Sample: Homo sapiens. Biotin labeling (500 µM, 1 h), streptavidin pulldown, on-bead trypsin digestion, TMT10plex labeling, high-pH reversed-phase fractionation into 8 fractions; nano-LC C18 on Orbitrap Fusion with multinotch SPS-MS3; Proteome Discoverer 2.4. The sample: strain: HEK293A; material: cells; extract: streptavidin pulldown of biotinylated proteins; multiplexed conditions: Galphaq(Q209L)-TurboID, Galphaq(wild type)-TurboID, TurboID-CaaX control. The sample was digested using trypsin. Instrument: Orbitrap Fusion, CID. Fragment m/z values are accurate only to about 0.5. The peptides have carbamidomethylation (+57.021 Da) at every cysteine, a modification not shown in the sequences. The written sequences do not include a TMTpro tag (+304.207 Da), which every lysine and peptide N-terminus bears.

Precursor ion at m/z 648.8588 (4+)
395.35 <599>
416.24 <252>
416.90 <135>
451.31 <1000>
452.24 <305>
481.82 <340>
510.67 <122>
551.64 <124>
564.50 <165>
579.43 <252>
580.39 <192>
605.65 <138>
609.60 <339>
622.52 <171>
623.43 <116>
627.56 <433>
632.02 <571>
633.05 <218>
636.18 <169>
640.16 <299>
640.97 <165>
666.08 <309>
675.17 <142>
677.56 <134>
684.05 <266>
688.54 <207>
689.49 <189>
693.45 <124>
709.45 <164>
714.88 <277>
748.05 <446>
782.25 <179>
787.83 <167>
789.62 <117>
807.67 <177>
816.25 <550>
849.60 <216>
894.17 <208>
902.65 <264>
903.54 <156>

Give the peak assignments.
451.31 [y1 +K] | 564.50 [y2 +I] | 789.62 [y4 +PQ] | 395.35 [y4++] | 609.60 [y8++] | 666.08 [y9++ +I] | 787.83 [y11++ +NE] | 816.25 [y12++ +G] | 622.52 [b3 +DMA] | 849.60 [b5 +LN] | 632.02 [b9++] | 688.54 [b10++ +I] | 902.65 [b14++] | 452.24 [y1 isotope]

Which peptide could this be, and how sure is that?
DMALNIGNEIDAQNPQIK
Confidence: firm
Next best: none close

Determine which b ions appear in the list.
b3, b5, b9, b10 and b14.

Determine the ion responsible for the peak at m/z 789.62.
Assignment for m/z 789.62: y4, i.e. the last 4 residues (PQIK), charge 1+.

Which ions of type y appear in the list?
y1, y2, y4, y8, y9, y11 and y12.